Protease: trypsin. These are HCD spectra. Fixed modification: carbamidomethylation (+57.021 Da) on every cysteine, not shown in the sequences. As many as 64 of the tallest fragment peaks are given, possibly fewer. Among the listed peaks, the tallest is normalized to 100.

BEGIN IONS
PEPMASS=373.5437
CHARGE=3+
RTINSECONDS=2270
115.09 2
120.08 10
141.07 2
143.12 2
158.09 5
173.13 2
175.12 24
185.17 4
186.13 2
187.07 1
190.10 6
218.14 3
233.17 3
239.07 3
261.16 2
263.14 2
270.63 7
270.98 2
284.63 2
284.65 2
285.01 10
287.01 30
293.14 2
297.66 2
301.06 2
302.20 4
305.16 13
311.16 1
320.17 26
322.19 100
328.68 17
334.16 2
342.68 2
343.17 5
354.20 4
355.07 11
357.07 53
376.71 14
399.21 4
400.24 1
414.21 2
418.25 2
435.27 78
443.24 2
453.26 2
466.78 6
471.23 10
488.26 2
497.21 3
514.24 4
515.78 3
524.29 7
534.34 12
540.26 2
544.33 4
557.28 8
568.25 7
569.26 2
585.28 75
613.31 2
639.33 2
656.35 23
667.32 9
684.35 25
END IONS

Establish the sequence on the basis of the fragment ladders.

For precursor m/z 373.5437 and charge 3+: neutral mass 1117.609 Da.

The y-ion series, read from the C-terminus, with a start of 19.018 (water plus a proton):
y1 175.12: +156.10 = R
y2 322.19: +147.07 = F
y3 435.27: +113.08 = L/I
y4 534.34: +99.07 = V
Going from the last y ion to the whole peptide (MH+): 584.28 = a gap, left open

b series, read from the N-terminus, starting from a proton (1.007):
b? 187.07: +186.06 = a gap (could be W, or A + D, or E + G, in either order)
b? 343.17: +156.10 = R
b? 414.21: +71.04 = A
b? 471.23: +57.02 = G
b? 585.28: +114.05 = N
b? 684.35: +99.07 = V
Remainder from the last b ion to MH+ minus water: 416.26 = a gap, left open

Sequence with mass gaps: [186.06 Da]RAGNVLFR. Any L could be I.

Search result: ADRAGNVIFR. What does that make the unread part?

Gap 186.06 -> AD (186.064)
Whole peptide: calculated 1117.599 Da, measured 1117.609.

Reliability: 0.99
Labelled peaks:
m/z 120.08: Imm-F
m/z 158.09: y1-NH3
m/z 175.12: y1
m/z 187.07: b2
m/z 218.14: y3 2+
m/z 233.17: internal IF-CO
m/z 261.16: internal IF
m/z 284.63: b6-NH3 2+
m/z 293.14: b6 2+
m/z 305.16: y2-NH3
m/z 322.19: y2
m/z 334.16: b7-NH3 2+
m/z 342.68: b7 2+
m/z 343.17: b3
m/z 399.21: internal RAGN
m/z 414.21: b4
m/z 418.25: y3-NH3
m/z 435.27: y3
m/z 443.24: a5
m/z 466.78: y8 2+
m/z 471.23: b5
m/z 515.78: y9-NH3 2+
m/z 524.29: y9 2+
m/z 534.34: y4
m/z 557.28: a6
m/z 568.25: b6-NH3
m/z 585.28: b6
m/z 656.35: a7
m/z 667.32: b7-NH3
m/z 684.35: b7